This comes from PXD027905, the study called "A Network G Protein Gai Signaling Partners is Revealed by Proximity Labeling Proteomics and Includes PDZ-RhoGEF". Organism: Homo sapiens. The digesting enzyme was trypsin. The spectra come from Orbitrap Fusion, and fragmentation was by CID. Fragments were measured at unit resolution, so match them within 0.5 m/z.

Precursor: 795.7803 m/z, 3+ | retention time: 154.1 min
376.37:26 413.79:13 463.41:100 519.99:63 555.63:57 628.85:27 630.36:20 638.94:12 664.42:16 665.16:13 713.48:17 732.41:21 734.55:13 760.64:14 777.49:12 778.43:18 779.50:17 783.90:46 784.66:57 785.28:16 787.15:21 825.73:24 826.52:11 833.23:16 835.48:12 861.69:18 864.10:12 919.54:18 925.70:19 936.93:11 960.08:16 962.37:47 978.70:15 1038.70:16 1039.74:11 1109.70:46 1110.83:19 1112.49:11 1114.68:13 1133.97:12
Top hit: [+229.1629]-QILEIVLAFGNYMNSSK[+229.1629] (firm, 99%)
Monoisotopic mass: 2384.3179 Da | Mass error: +0.5 ppm | Bonds covered: 8 of 16 | Stretches of unproven order: Q1-E4, I5-V6, G10-M13, N14-S15
Peak annotations:
  463.41 y2
  519.99 b7^2
  555.63 b8^2
  962.37 b15^2
  1109.70 b8
  628.85 b9^2
  376.37 y1
  787.15 b12-H2O^2
  1110.83 b8 iso1
  925.70 b6
  861.69 b13^2
  778.43 y5-NH3
  713.48 b4
  664.42 y4
  1038.70 b7
  777.49 y5-H2O
  638.94 y9^2
  1039.74 b7 iso1